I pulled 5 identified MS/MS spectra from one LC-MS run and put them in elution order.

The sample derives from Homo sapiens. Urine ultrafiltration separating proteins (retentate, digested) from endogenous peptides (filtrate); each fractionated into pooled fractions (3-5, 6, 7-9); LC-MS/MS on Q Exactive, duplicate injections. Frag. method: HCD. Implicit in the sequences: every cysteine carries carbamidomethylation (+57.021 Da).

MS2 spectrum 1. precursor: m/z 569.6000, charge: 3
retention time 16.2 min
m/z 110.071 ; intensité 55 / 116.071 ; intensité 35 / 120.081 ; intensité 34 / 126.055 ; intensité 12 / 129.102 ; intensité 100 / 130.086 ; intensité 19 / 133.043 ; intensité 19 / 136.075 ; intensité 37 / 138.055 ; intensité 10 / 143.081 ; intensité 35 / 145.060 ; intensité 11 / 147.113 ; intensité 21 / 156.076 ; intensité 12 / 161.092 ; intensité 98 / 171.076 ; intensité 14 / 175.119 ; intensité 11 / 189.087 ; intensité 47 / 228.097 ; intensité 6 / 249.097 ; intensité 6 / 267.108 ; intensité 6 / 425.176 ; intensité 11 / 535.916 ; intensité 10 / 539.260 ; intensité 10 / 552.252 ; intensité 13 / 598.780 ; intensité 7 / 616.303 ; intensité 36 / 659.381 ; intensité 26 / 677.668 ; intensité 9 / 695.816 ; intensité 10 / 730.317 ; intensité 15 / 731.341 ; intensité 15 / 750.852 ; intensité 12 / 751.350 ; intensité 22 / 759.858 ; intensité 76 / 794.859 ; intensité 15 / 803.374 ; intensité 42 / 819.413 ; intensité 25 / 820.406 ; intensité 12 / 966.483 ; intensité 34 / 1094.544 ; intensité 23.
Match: TSGTEHQFCGGRLEK
Match confidence: 99%
Close rivals: nothing close
Mods: only the fixed ones
Theoretical neutral mass: 1705.7842 Da
Neutral mass: 1705.778 Da
Order not shown by the fragments: T4-E5, G10-E14
Assignments: 129.102 -> y1-H2O+ | 161.092 -> a2+ | 759.858 -> y13++ | 110.071 -> Imm-H | 189.087 -> b2+ | 803.374 -> y14++ | 616.303 -> y10++ | 120.081 -> Imm-F | 966.483 -> y8+ | 659.381 -> y6+ | 819.413 -> y7+ | 1094.544 -> y9+ | 751.350 -> y13-NH3++ | 147.113 -> y1+ | 130.086 -> y1-NH3+ | 133.043 -> Imm-C(cam) | 794.859 -> y14-NH3++ | 731.341 -> y12++ | 171.076 -> b2-H2O+ | 750.852 -> y13-H2O++ | 425.176 -> int GTEH | 145.060 -> int SG | 539.260 -> y9-NH3++ | 535.916 -> y14+++ | 267.108 -> int EH | 228.097 -> b3-H2O+ | 249.097 -> int EH-H2O

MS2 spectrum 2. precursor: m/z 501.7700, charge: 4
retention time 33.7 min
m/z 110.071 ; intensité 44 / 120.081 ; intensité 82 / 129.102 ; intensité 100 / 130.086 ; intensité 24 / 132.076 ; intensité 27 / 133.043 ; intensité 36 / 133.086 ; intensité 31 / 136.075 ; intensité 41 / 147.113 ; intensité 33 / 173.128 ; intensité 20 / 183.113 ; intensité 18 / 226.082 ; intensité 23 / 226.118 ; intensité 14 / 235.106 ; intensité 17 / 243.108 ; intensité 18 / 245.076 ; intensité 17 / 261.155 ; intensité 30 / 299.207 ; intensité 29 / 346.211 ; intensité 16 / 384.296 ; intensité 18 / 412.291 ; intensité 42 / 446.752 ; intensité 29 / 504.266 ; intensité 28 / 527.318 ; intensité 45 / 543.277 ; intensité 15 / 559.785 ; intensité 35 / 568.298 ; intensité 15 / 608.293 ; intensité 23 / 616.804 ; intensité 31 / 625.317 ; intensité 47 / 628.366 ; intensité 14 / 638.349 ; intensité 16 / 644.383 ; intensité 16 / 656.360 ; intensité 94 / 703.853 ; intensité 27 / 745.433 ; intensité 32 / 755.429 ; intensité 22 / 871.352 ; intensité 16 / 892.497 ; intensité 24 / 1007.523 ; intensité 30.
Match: KGLIDEVNQDFTNRINK
Match confidence: 99%
Close rivals: nothing close
Mods: none
Theoretical neutral mass: 2003.0436 Da
Neutral mass: 2003.051 Da
Order not shown by the fragments: K1-L3, N13-I15
Assignments: 129.102 -> y1-H2O+ | 656.360 -> b6+ | 120.081 -> Imm-F | 625.317 -> y10++ | 527.318 -> b5+ | 412.291 -> b4+ | 559.785 -> y9-NH3++ | 147.113 -> y1+ | 745.433 -> y6+ | 616.804 -> y10-NH3++ | 261.155 -> y2+ | 1007.523 -> y8+ | 446.752 -> y7++ | 299.207 -> b3+ | 504.266 -> y8++ | 892.497 -> y7+ | 130.086 -> y1-NH3+ | 755.429 -> b7+ | 243.108 -> int NQ | 384.296 -> a4+ | 245.076 -> int DE | 638.349 -> b6-H2O+ | 644.383 -> y5+ | 568.298 -> y9++ | 628.366 -> a6+

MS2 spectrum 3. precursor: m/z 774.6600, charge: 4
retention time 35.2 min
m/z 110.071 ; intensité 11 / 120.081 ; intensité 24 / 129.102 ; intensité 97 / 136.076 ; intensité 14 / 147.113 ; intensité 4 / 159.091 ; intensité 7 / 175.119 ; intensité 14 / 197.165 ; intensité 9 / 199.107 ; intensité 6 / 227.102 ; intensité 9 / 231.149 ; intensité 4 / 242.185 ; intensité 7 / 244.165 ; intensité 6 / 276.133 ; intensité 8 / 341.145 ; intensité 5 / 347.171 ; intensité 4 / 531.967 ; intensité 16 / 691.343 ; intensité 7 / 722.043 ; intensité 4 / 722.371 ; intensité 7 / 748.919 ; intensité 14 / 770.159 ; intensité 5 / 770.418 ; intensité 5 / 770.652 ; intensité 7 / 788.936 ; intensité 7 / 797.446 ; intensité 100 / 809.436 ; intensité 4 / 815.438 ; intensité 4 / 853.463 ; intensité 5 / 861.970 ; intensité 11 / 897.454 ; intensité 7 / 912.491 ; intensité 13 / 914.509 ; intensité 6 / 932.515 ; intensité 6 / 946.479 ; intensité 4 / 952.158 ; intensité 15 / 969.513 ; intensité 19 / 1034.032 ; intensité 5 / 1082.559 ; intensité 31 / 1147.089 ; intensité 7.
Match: KIFQASKEPENTEPPTVIRDNINWLR
Match confidence: 90%
Close rivals: nothing close
Mods: none
Theoretical neutral mass: 3094.6200 Da
Neutral mass: 3094.611 Da
Order not shown by the fragments: K1-I2, F3-K7, P15-L25
Assignments: 797.446 -> y13++ | 1082.559 -> y18++ | 120.081 -> Imm-F | 969.513 -> y16++ | 531.967 -> y13+++ | 952.158 -> y24+++ | 748.919 -> y12++ | 175.119 -> y1+ | 912.491 -> y15++ | 861.970 -> y14++ | 227.102 -> int EP | 276.133 -> int FQ | 788.936 -> y13-NH3++ | 242.185 -> b2+ | 159.091 -> Imm-W | 1147.089 -> y19++ | 199.107 -> int PT | 932.515 -> b8+ | 914.509 -> b8-H2O+ | 770.159 -> precursor-H2O++++ | 1034.032 -> y17++ | 341.145 -> int PEN | 347.171 -> int FQA | 722.043 -> y18+++

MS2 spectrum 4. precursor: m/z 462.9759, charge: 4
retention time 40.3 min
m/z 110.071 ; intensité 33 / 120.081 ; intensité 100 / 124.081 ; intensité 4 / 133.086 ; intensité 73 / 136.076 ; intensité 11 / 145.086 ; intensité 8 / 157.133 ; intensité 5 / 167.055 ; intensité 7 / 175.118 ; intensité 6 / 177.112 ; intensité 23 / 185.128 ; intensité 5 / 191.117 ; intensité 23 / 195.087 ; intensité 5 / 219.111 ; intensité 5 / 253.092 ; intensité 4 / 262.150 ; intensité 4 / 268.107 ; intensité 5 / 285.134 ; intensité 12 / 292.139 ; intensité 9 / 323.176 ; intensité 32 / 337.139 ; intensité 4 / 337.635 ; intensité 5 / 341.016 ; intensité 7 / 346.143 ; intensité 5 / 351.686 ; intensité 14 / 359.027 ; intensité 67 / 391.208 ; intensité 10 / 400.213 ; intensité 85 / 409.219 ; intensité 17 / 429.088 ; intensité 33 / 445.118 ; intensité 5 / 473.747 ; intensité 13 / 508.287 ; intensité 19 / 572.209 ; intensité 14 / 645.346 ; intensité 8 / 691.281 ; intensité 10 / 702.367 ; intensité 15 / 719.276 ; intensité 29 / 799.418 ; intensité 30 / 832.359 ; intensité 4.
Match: FHDDGFLAFPGHVFSR
Match confidence: 99%
Close rivals: nothing close
Mods: none
Theoretical neutral mass: 1847.8744 Da
Neutral mass: 1847.874 Da
Order not shown by the fragments: F1-H2, D3-G5
Assignments: 120.081 -> Imm-F | 400.213 -> y7++ | 110.071 -> Imm-H | 323.176 -> y5++ | 799.418 -> y7+ | 719.276 -> b6+ | 191.117 -> int AF-CO | 508.287 -> y4+ | 409.219 -> y3+ | 702.367 -> y6+ | 351.686 -> y6++ | 572.209 -> b5+ | 473.747 -> y8++ | 285.134 -> b2+ | 691.281 -> a6+ | 391.208 -> y3-H2O+ | 292.139 -> int PGH | 645.346 -> y5+ | 175.118 -> y1+ | 195.087 -> int GH | 157.133 -> int LA-CO | 185.128 -> int LA | 219.111 -> int AF | 262.150 -> y2+ | 832.359 -> b7+ | 253.092 -> int HD

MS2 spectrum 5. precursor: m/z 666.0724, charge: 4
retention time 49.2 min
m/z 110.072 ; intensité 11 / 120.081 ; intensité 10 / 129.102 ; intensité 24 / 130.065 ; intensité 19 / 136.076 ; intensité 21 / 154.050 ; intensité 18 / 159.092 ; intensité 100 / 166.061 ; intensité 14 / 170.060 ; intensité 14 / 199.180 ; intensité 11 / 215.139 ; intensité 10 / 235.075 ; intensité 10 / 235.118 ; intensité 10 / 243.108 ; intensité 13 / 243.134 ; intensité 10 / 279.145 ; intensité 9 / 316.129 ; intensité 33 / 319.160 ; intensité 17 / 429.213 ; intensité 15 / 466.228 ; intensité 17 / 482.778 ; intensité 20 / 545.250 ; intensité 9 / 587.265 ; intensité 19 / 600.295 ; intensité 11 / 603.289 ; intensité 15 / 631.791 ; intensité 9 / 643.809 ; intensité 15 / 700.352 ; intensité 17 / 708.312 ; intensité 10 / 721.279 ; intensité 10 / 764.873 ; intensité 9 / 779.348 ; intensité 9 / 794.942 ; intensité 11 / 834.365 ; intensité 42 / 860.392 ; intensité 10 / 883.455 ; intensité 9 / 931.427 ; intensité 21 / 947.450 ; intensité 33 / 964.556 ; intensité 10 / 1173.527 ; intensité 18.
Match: SM(+15.99)GGKEDLIWELLNQAQEHFGKD
Match confidence: 99%
Close rivals: nothing close
Mods: oxidation on M2
Theoretical neutral mass: 2660.2541 Da
Neutral mass: 2660.260 Da
Order not shown by the fragments: S1-M2, G3-D7, N14-Q15, Q17-E18, G21-D23
Assignments: 159.092 -> Imm-W | 834.365 -> b8+ | 316.129 -> int WE | 947.450 -> b9+ | 931.427 -> y8+ | 587.265 -> y10++ | 1173.527 -> y10+ | 700.352 -> y12++ | 319.160 -> y3+ | 466.228 -> y4+ | 429.213 -> int IWE | 603.289 -> y5+ | 643.809 -> y11++ | 243.108 -> int NQ | 110.072 -> Imm-H | 120.081 -> Imm-F | 721.279 -> b7+ | 235.075 -> b2+ | 215.139 -> int EL-CO | 860.392 -> y7+ | 243.134 -> int EL | 883.455 -> b9-CH4SO+ | 631.791 -> b11++ | 764.873 -> y13++